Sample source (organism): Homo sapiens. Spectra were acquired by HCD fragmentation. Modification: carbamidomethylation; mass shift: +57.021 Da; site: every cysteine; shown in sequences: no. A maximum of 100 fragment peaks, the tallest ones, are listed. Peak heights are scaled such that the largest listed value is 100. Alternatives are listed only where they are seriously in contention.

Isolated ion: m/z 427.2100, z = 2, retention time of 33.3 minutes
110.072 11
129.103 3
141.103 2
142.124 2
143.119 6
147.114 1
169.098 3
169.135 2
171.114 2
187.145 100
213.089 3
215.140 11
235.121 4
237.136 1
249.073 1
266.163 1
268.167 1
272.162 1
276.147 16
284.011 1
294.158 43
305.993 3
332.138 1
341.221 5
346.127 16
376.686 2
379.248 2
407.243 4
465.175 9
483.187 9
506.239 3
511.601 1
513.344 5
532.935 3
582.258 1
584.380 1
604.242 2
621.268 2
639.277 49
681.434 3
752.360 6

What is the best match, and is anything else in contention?
TLGVHPDD
Est. probability: 99%

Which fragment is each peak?
110.072 immonium H; 143.119 LG-CO internal; 171.114 LG internal; 187.145 a2; 213.089 PD internal; 215.140 b2; 235.121 HP internal; 237.136 VH internal; 249.073 y2; 272.162 b3; 294.158 GVH internal; 346.127 y3; 376.686 y7^2; 407.243 LGVH internal; 465.175 y4-H2O; 483.187 y4; 582.258 y5; 621.268 y6-H2O; 639.277 y6; 752.360 y7